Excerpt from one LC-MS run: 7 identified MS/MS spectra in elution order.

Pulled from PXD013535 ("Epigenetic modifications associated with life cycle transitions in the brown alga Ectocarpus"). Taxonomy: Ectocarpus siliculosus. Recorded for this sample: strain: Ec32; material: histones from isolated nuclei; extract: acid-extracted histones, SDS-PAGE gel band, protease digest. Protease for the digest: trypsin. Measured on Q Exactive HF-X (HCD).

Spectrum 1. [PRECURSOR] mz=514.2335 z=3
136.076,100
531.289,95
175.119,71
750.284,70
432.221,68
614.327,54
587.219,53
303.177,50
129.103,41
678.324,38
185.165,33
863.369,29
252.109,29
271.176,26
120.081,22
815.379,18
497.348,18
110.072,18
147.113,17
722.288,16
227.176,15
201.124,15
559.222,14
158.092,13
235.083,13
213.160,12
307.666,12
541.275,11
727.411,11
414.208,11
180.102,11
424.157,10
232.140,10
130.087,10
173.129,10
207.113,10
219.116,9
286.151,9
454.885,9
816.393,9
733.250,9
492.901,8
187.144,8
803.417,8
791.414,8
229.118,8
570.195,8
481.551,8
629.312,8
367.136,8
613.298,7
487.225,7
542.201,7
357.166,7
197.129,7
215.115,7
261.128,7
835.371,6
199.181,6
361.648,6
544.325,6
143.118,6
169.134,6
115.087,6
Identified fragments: 110.072 is immonium H; 136.076 is immonium Y; 158.092 is y1-NH3; 175.119 is y1; 201.124 is int(VE-CO); 215.115 is y2-NH3; 229.118 is int(VE); 232.140 is y2; 235.083 is b2-NH3; 252.109 is b2; 261.128 is int(LM[Oxidation]); 286.151 is y3-NH3; 303.177 is y3; 367.136 is b3; 414.208 is y4-H2O; 424.157 is b4; 432.221 is y4; 492.901 is precursor-CH4SO³⁺; 531.289 is y5; 559.222 is a5; 570.195 is b5-NH3; 587.219 is b5; 614.327 is y6-CH4SO; 678.324 is y6; 722.288 is a6; 727.411 is y7-CH4SO; 733.250 is b6-NH3; 750.284 is b6; 791.414 is y7; 835.371 is a7; 863.369 is b7
Peptide call: NHDGYYLM[Oxidation]VEAGR
Probability: 99%
Also possible: none found
Theoretical neutral mass: 1539.6776 Da | Observed mass: 1539.679 Da

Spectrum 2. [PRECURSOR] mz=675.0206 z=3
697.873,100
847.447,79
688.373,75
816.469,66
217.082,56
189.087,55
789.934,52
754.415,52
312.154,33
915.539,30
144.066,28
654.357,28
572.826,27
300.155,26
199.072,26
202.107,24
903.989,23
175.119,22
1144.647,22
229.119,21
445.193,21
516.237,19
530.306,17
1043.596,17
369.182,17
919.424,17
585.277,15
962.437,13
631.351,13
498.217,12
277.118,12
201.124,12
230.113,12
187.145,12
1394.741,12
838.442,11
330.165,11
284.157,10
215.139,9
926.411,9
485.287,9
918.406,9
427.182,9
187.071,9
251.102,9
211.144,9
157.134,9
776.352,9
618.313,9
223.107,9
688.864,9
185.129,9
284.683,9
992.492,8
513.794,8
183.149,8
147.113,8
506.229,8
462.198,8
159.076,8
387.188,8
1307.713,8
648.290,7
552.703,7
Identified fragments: 157.134 is int(AL-CO); 159.076 is int(GT); 175.119 is y1; 185.129 is int(AL); 187.071 is int(DA); 187.145 is int(TL-CO); 189.087 is a2; 199.072 is b2-H2O; 201.124 is int(LS); 215.139 is int(TL); 217.082 is b2; 223.107 is int(SY-CO); 229.119 is int(LD); 230.113 is int(TQ); 251.102 is int(SY); 300.155 is int(LDA); 312.154 is b3-H2O; 330.165 is b3; 387.188 is int(DALS); 427.182 is b4-H2O; 445.193 is b4; 498.217 is b5-H2O; 530.306 is y5; 572.826 is y11²⁺; 631.351 is y6; 654.357 is y12²⁺; 688.373 is y7; 688.864 is y13-H2O²⁺; 697.873 is y13²⁺; 754.415 is y14²⁺; 789.934 is y15²⁺; 816.469 is y8; 838.442 is y16-H2O²⁺; 847.447 is y16²⁺; 903.989 is y17²⁺; 915.539 is y9; 1043.596 is y10; 1144.647 is y11; 1307.713 is y12; 1394.741 is y13
Peptide call: DTLDALSYTQVKGTGLANR
Probability: 99%
Also possible: none found
Theoretical neutral mass: 2022.0382 Da | Observed mass: 2022.040 Da

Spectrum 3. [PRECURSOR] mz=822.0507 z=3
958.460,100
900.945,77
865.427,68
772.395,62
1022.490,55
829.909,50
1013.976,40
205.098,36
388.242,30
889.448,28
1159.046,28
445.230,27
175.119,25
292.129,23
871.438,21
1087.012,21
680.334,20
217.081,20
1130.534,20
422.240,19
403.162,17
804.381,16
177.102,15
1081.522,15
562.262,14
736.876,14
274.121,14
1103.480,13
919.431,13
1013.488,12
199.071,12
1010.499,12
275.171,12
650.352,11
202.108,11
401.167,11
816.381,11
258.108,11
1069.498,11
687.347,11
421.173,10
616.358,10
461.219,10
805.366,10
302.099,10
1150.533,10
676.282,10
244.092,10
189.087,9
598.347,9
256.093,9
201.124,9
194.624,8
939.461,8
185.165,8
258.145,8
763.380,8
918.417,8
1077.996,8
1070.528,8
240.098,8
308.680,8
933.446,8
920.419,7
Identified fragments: 175.119 is y1; 177.102 is a2; 189.087 is int(SE-CO); 194.624 is y3²⁺; 199.071 is int(SE-H2O); 205.098 is b2; 217.081 is int(SE); 240.098 is int(EQ-H2O); 244.092 is int(QD); 258.108 is int(EQ); 274.121 is b3-H2O; 292.129 is b3; 308.680 is y5²⁺; 388.242 is y3; 401.167 is int(DLDG); 403.162 is b4-H2O; 421.173 is b4; 445.230 is y8²⁺; 598.347 is y5-H2O; 616.358 is y5; 680.334 is y12²⁺; 736.876 is y13²⁺; 772.395 is y14²⁺; 816.381 is precursor-NH3³⁺; 829.909 is y15²⁺; 865.427 is y16²⁺; 871.438 is y8-H2O; 889.448 is y8; 900.945 is y17²⁺; 958.460 is y18²⁺; 1013.488 is y19-H2O²⁺; 1013.976 is y19-NH3²⁺; 1022.490 is y19²⁺; 1077.996 is y20-H2O²⁺; 1087.012 is y20²⁺; 1130.534 is y21²⁺; 1150.533 is y22-NH3²⁺; 1159.046 is y22²⁺
Peptide call: FGSEQDAADAINQLDGTDLDGRR
Probability: 99%
Also possible: none found
Theoretical neutral mass: 2463.1262 Da | Observed mass: 2463.130 Da

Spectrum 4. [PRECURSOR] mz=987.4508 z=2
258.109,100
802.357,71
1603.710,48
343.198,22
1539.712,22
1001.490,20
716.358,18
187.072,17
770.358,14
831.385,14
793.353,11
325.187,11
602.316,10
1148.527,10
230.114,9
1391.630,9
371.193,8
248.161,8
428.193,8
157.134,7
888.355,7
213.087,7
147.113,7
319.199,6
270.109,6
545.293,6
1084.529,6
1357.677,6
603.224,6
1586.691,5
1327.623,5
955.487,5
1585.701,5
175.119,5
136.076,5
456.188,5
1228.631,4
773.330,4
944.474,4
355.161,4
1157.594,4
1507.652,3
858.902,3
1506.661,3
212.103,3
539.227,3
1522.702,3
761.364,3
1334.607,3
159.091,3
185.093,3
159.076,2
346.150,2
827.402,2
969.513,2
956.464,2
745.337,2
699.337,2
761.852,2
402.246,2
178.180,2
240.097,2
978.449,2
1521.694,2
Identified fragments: 147.113 is y1; 159.076 is a2; 159.091 is immonium W; 185.093 is int(PD-CO); 187.072 is b2; 213.087 is int(PD); 230.114 is a3; 240.097 is b3-H2O; 248.161 is y2; 258.109 is b3; 270.109 is int(PDG); 319.199 is y3; 343.198 is a4; 355.161 is int(GPEA); 371.193 is b4; 456.188 is int(PDGW); 545.293 is y5; 602.316 is y6; 603.224 is int(PDGWM[Oxidation]); 699.337 is y7-NH3; 716.358 is y7; 770.358 is y15-CH4SO²⁺; 793.353 is y15-H2O²⁺; 802.357 is y15²⁺; 831.385 is y8; 858.902 is y16²⁺; 944.474 is y9; 978.449 is precursor-H2O²⁺; 1001.490 is y10; 1084.529 is y11-CH4SO; 1148.527 is y11; 1327.623 is y13-CH4SO; 1334.607 is y12; 1391.630 is y13; 1506.661 is y14; 1507.652 is y14+i; 1539.712 is y15-CH4SO; 1585.701 is y15-H2O; 1586.691 is y15-NH3; 1603.710 is y15
Peptide call: ADAIPDGWM[Oxidation]GLDNGPEATK
Probability: 99%
Also possible: none found
Theoretical neutral mass: 1972.8837 Da | Observed mass: 1972.887 Da

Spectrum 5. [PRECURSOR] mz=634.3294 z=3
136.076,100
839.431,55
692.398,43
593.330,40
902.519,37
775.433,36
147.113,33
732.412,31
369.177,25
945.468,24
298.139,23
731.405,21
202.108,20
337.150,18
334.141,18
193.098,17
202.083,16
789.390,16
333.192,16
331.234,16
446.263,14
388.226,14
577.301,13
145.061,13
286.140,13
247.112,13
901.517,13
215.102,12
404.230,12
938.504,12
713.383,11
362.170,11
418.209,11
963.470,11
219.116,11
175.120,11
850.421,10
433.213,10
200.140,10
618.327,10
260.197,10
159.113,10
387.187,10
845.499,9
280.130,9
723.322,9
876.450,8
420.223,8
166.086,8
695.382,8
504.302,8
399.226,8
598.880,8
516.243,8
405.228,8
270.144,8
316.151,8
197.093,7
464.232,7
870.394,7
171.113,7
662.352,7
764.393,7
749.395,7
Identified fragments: 136.076 is immonium Y; 147.113 is y1; 197.093 is b2-H2O; 200.140 is int(AK); 215.102 is b2; 219.116 is int(VM[Oxidation]-CO); 247.112 is int(VM[Oxidation]); 260.197 is y2; 298.139 is b3-H2O; 316.151 is b3; 331.234 is y3; 334.141 is int(SVM[Oxidation]); 362.170 is int(PTY); 369.177 is b4-H2O; 387.187 is b4; 420.223 is y7²⁺; 433.213 is int(SVM[Oxidation]V); 446.263 is y4; 593.330 is y5; 692.398 is y6; 713.383 is b7; 749.395 is y13-NH3²⁺; 775.433 is y7-CH4SO; 839.431 is y7; 876.450 is b8; 938.504 is y8; 945.468 is b9-H2O; 963.470 is b9
Peptide call: [Acetyl]-ATTAKPTYSVM[Oxidation]VFDAIK
Probability: 99%
Also possible: none found
Theoretical neutral mass: 1899.9652 Da | Observed mass: 1899.966 Da
Probable second peptide in the scan: SGGYGIIDVAWK, 2+, precursor 633.33. Ions: 145.061 is b2; 202.083 is b3; 333.192 is y2; 404.230 is y3; 618.327 is y5; 731.405 is y6; 901.517 is y8

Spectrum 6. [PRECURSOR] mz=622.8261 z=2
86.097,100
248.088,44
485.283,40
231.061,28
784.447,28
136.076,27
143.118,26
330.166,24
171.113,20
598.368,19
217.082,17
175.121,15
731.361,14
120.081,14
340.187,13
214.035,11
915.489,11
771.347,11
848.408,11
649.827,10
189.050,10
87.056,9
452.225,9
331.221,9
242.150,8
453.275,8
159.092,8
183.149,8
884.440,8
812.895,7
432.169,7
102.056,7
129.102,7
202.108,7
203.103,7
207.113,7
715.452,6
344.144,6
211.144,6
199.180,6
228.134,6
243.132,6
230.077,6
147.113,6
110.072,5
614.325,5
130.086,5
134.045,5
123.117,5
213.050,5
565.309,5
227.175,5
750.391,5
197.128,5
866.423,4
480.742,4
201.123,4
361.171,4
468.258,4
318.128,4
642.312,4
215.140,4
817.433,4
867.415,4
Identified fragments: 86.097 is immonium L/I; 87.056 is immonium N; 159.092 is immonium W; 175.121 is y1; 217.082 is b2; 330.166 is b3; 468.258 is y4-NH3; 485.283 is y4; 598.368 is y5; 784.447 is y6; 915.489 is y7
Peptide call: TDLMWIPVNR
Probability: 99%
Also possible: none found
Theoretical neutral mass: 1243.6383 Da | Observed mass: 1243.638 Da

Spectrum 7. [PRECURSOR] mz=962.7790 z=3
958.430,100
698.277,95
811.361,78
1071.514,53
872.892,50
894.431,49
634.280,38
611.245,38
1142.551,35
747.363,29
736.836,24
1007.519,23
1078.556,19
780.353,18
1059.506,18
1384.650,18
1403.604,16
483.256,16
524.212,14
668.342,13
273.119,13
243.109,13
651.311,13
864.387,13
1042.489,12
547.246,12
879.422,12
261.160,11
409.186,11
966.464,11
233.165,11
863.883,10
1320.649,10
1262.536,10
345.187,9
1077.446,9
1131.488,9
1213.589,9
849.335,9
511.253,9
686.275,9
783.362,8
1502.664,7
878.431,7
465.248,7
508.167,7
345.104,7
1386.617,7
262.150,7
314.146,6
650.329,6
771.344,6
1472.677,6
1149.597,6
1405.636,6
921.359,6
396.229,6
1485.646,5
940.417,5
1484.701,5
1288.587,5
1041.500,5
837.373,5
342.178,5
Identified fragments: 233.165 is int(LF-CO); 243.109 is int(GNA); 261.160 is int(LF); 262.150 is y2; 273.119 is b3; 314.146 is int(GNAA); 342.178 is int(VGNA); 345.104 is int(NDD); 345.187 is y3-CH4SO; 409.186 is y3; 465.248 is b5-H2O; 483.256 is b5; 508.167 is int(YNDD); 511.253 is int(PLGQD); 524.212 is y4; 547.246 is y5-CH4SO; 611.245 is y5; 634.280 is y6-CH4SO; 650.329 is b7-H2O; 651.311 is b7-NH3; 668.342 is b7; 698.277 is y6; 747.363 is y7-CH4SO; 783.362 is b8; 811.361 is y7; 878.431 is b9-H2O; 879.422 is b9-NH3; 894.431 is y8-CH4SO; 940.417 is y8-H2O; 958.430 is y8; 1007.519 is y9-CH4SO; 1041.500 is b10-H2O; 1042.489 is b10-NH3; 1059.506 is b10; 1071.514 is y9; 1078.556 is y10-CH4SO; 1142.551 is y10; 1149.597 is y11-CH4SO; 1213.589 is y11; 1288.587 is b12; 1320.649 is y13-CH4SO; 1384.650 is y13; 1403.604 is b13; 1485.646 is b14-NH3; 1502.664 is b14
Peptide call: ANSPLGQDLYNDDVGNAALFLSSDM[Oxidation]SR
Probability: 99%
Also possible: none found
Theoretical neutral mass: 2885.3138 Da | Observed mass: 2885.315 Da